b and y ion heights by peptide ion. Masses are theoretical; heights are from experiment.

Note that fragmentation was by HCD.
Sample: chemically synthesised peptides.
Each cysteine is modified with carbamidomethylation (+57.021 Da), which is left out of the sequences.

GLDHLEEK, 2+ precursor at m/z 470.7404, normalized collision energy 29
147.113 : 480 <y1> / 171.113 : 390 <b2> / 276.155 : 589 <y2> / 286.140 : 100 <b3> / 328.174 : 280 <y5++> / 385.688 : 679 <y6++> / 405.198 : 170 <y3> / 423.199 : 260 <b4>
442.230 : 260 <y7++> / 518.282 : 400 <y4> / 536.283 : 340 <b5> / 655.341 : 539 <y5> / 665.325 : 669 <b6> / 770.368 : 999 <y6> / 794.368 : 380 <b7>

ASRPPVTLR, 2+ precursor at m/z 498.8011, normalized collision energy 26
175.119 : 500 <y1> / 315.178 : 500 <b3> / 682.425 : 999 <y6> / 822.483 : 250 <b8>

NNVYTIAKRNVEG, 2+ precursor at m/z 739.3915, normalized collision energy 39
229.093 : 999 <b2> / 328.162 : 370 <b3> / 574.294 : 90 <y5> / 575.814 : 30 <y10++> / 702.389 : 100 <y6> / 773.426 : 250 <y7> / 886.510 : 170 <y8> / 987.558 : 280 <y9>
1150.621 : 370 <y10> / 1249.690 : 70 <y11>

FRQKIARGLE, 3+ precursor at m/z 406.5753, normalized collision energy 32
148.060 : 210 <y1> / 261.145 : 10 <y2> / 280.669 : 40 <b4++> / 304.177 : 180 <b2> / 318.166 : 10 <y3> / 337.211 : 160 <b5++> / 432.235 : 110 <b3> / 450.780 : 20 <b7++>
474.267 : 60 <y4> / 479.291 : 140 <b8++> / 535.825 : 140 <y9++> / 545.304 : 999 <y5> / 560.330 : 440 <b4> / 658.388 : 360 <y6> / 786.483 : 20 <y7>

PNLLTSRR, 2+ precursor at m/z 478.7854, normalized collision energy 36
175.119 : 839 <y1> / 212.103 : 999 <b2> / 316.696 : 20 <y5++> / 325.187 : 420 <b3> / 331.220 : 20 <y2> / 373.238 : 160 <y6++> / 418.252 : 80 <y3> / 430.259 : 280 <y7++>
438.271 : 20 <b4> / 519.300 : 200 <y4> / 632.384 : 190 <y5> / 745.468 : 110 <y6> / 782.452 : 100 <b7> / 859.511 : 130 <y7>

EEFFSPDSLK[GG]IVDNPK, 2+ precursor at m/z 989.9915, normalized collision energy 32
147.113 : 40 <y1> / 244.166 : 350 <y2> / 259.092 : 689 <b2> / 358.208 : 220 <y3> / 406.161 : 400 <b3> / 473.235 : 240 <y4> / 553.229 : 30 <b4> / 572.304 : 300 <y5>
640.261 : 30 <b5> / 670.364 : 430 <y11++> / 685.388 : 310 <y6> / 713.880 : 140 <y12++> / 860.949 : 30 <y14++> / 927.526 : 270 <y7> / 1040.610 : 90 <y8> / 1127.642 : 250 <y9>
1242.669 : 110 <y10> / 1339.722 : 999 <y11> / 1426.754 : 430 <y12> / 1573.822 : 90 <y13>

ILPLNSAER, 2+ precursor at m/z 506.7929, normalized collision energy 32
175.119 : 60 <y1> / 227.175 : 140 <b2> / 375.199 : 30 <y3> / 393.709 : 999 <y7++> / 450.251 : 40 <y8++> / 462.231 : 80 <y4> / 576.274 : 509 <y5> / 689.358 : 240 <y6>
786.410 : 899 <y7> / 899.495 : 20 <y8>

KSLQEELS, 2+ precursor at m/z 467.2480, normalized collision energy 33
106.050 : 675 <y1> / 216.134 : 27 <b2> / 219.134 : 203 <y2> / 229.142 : 13 <b4++> / 293.663 : 27 <b5++> / 329.218 : 81 <b3> / 358.185 : 13 <b6++> / 457.277 : 162 <b4>
586.320 : 419 <b5> / 715.362 : 999 <b6> / 828.446 : 216 <b7>

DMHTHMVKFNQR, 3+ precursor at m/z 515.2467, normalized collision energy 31
175.119 : 127 <y1> / 247.075 : 28 <b2> / 282.648 : 42 <y4++> / 303.178 : 42 <y2> / 311.624 : 84 <b5++> / 346.696 : 267 <y5++> / 377.144 : 127 <b6++> / 384.134 : 169 <b3>
396.230 : 98 <y6++> / 417.220 : 253 <y3> / 426.678 : 70 <b7++> / 461.750 : 127 <y7++> / 485.181 : 98 <b4> / 490.726 : 28 <b8++> / 530.279 : 310 <y8++> / 564.289 : 999 <y4>
580.803 : 563 <y9++> / 622.240 : 338 <b5> / 649.333 : 506 <y10++> / 692.384 : 746 <y5> / 753.281 : 211 <b6> / 791.452 : 281 <y6> / 852.349 : 127 <b7> / 922.493 : 183 <y7>
1059.552 : 70 <y8> / 1160.599 : 14 <y9>

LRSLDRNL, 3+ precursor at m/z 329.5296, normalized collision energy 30
132.102 : 80 <y1> / 270.192 : 200 <b2> / 357.224 : 400 <b3> / 371.222 : 509 <b6++> / 402.246 : 270 <y3> / 428.243 : 999 <b7++> / 437.249 : 300 <y7++> / 470.309 : 60 <b4>
517.273 : 589 <y4> / 585.336 : 130 <b5> / 717.389 : 50 <y6>

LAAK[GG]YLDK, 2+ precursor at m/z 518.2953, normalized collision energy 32
147.113 : 190 <y1> / 185.128 : 500 <b2> / 256.166 : 40 <b3> / 262.140 : 370 <y2> / 375.224 : 170 <y3> / 390.716 : 30 <y5++> / 426.235 : 120 <y6++> / 461.753 : 140 <y7++>
498.303 : 60 <b4> / 538.287 : 470 <y4> / 661.367 : 140 <b5> / 774.451 : 60 <b6> / 780.425 : 290 <y5> / 851.462 : 999 <y6> / 889.478 : 20 <b7> / 922.499 : 699 <y7>

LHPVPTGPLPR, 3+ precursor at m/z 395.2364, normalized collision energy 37
175.119 : 350 <y1> / 241.658 : 130 <y4++> / 251.150 : 999 <b2> / 272.172 : 769 <y2> / 348.203 : 150 <b3> / 385.256 : 310 <y3> / 447.271 : 420 <b4> / 482.309 : 420 <y4>
539.330 : 430 <y5> / 640.378 : 130 <y6> / 702.393 : 20 <b7> / 737.430 : 30 <y7>

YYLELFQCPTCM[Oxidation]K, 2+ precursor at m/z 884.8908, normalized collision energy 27
147.113 : 70 <y1> / 294.148 : 60 <y2> / 327.134 : 879 <b2> / 440.218 : 260 <b3> / 454.179 : 140 <y3> / 569.261 : 440 <b4> / 600.764 : 50 <y9++> / 652.279 : 739 <y5>
682.345 : 200 <b5> / 721.827 : 220 <y11++> / 812.310 : 729 <y6> / 829.413 : 150 <b6> / 940.369 : 529 <y7> / 957.472 : 60 <b7> / 1087.437 : 999 <y8> / 1117.502 : 60 <b8>
1200.521 : 589 <y9> / 1329.564 : 360 <y10> / 1442.648 : 130 <y11>

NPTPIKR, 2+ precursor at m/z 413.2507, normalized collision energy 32
175.119 : 420 <y1> / 212.103 : 190 <b2> / 257.179 : 140 <y4++> / 303.214 : 90 <y2> / 307.703 : 60 <y5++> / 313.151 : 30 <b3> / 356.229 : 80 <y6++> / 416.298 : 70 <y3>
513.351 : 999 <y4> / 614.398 : 230 <y5> / 711.451 : 120 <y6>